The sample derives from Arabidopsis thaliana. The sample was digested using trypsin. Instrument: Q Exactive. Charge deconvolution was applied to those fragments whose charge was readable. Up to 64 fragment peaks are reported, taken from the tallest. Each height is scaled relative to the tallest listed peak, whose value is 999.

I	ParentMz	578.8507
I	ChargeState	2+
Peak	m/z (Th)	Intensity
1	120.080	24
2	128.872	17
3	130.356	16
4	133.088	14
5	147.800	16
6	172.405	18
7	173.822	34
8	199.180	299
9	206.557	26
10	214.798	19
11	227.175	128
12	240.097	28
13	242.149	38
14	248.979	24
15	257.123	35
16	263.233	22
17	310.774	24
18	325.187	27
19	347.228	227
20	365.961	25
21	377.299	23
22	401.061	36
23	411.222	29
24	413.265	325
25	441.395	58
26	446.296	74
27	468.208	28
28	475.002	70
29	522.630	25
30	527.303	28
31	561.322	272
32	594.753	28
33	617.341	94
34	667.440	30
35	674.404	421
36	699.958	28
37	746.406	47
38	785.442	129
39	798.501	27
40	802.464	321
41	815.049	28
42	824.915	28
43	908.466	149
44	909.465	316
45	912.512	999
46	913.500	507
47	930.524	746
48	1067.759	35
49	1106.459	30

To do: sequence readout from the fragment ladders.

Precursor m/z 578.8507, charge 2+, neutral mass 1155.687 Da.

Reading from the C-terminal end, the y series starts at water plus a proton (19.018):
y ion 347.228: +328.210 = a gap of unknown composition
y ion 446.296: +99.068 = V
y ion 561.322: +115.026 = D
y ion 674.404: +113.082 = L/I
y ion 802.464: +128.060 = Q
y ion 930.524: +128.060 = Q
Delta mass, final y ion to intact peptide (MH+): 226.17 = perhaps L/I + L/I

These singly charged ions give only part of the sequence: {226.17}QQLDV{328.210}. L = Leu or Ile.

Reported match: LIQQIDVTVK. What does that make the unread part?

226.17: LI, 226.168 by calculation
328.210: TVK, 328.211 by calculation
Whole peptide: calculated 1155.686 Da, measured 1155.687.

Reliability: secure
Peak identities: {"y8-H2O": 912.512, "y8": 930.524, "y8-NH3": 913.500, "y6": 674.404, "y7": 802.464, "a2": 199.180, "y5": 561.322, "y3": 347.228, "y7-NH3": 785.442, "b2": 227.175, "y4": 446.296, "internal IQ": 242.149, "internal QQ": 257.123}